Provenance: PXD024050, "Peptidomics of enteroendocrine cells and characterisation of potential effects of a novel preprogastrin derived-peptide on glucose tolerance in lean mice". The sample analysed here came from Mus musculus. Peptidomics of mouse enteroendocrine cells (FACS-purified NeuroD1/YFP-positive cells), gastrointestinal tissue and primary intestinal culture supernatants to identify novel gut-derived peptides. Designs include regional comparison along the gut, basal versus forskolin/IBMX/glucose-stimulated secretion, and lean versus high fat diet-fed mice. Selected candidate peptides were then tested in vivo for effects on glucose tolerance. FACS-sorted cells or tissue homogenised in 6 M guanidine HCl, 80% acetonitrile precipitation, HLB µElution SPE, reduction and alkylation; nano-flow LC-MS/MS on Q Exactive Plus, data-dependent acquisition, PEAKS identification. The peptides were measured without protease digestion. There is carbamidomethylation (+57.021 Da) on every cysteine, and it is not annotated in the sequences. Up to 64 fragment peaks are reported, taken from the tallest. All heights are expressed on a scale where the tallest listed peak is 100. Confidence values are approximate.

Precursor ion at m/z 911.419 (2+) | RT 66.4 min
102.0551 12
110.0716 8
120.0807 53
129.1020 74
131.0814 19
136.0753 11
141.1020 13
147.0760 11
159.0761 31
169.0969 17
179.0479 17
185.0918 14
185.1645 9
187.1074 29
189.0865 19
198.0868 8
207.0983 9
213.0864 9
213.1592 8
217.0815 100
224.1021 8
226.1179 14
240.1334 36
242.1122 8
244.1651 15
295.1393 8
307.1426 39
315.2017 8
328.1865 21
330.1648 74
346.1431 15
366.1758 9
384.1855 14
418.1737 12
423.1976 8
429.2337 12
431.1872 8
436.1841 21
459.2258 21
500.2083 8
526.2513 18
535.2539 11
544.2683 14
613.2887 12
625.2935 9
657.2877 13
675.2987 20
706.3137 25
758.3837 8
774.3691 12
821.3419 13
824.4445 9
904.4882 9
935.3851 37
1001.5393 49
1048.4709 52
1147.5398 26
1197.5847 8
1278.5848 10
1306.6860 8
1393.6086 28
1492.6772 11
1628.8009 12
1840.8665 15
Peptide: SEIVDMVLNDGNVEKC - almost certain, 99%
Elemental formula: C74H124N20O29S2
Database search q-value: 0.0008
Protein: Sulfotransferase 1B1 (Sult1b1, Q9QWG7)
Protein positions: 55-70
Observed mass: 1820.823 Da
Order not fixed by the main ion series: S1-E2, G11-N12
Peak labels: {"179.0479": "y1", "307.1426": "y2", "436.1841": "y3", "535.2539": "y4", "706.3137": "y6", "821.3419": "y7", "935.3851": "y8", "1048.4709": "y9", "1147.5398": "y10", "1278.5848": "y11", "1393.6086": "y12", "1492.6772": "y13", "217.0815": "b2", "330.1648": "b3", "429.2337": "b4", "675.2987": "b6", "774.3691": "b7", "418.1737": "y3-H2O", "526.2513": "b5-H2O", "657.2877": "b6-H2O", "189.0865": "a2", "185.1645": "int(IV-CO)", "213.1592": "int(IV)", "328.1865": "int(IVD)", "346.1431": "int(VDM)", "459.2258": "int(IVDM)", "102.0551": "imm E"}